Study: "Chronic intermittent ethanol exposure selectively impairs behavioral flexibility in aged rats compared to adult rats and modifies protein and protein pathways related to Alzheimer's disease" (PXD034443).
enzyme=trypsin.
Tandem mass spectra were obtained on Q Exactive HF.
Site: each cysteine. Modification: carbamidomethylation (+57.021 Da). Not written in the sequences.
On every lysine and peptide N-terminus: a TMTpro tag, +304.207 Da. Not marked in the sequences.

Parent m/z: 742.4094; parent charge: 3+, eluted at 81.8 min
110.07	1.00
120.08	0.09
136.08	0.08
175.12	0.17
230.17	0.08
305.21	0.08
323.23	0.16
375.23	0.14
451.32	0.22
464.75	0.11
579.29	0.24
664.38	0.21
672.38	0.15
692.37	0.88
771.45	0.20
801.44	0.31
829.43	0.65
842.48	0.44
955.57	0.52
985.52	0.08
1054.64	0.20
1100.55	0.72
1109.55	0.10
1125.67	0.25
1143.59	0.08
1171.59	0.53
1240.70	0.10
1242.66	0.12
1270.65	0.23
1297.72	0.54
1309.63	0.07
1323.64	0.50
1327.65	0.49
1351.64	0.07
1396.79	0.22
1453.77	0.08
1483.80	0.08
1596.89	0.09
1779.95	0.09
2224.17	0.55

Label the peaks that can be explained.
y1 (175.12); y6 (672.38); y7 (771.45); y8 (842.48); y9 (955.57); y10 (1054.64); y11 (1125.67); y12 (1240.70); y13 (1297.72); y14 (1396.79); b3 (579.29); b4 (692.37); b5 (829.43); b6^2 (464.75); b7 (985.52); b8 (1100.55); b9 (1171.59); b10 (1270.65); a4 (664.38); a5 (801.44); a9 (1143.59); a10 (1242.66); imm H (110.07); whole tag (305.21)

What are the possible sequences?
#1 CGGLHVGDAVLAVNGVNLR | 0.99

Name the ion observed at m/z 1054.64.
The ion at m/z 1054.64 is y10, corresponding to the last 10 residues (VLAVNGVNLR), charge 1+.

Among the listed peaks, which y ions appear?
y1, y6, y7, y8, y9, y10, y11, y12, y13 and y14.

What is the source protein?
Golgi-associated PDZ and coiled-coil motif-containing protein (Gopc, A0A8I5ZTW6), residues 328 to 346.

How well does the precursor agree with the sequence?
By calculation the m/z is 742.4096, which means an error of -0.3 ppm.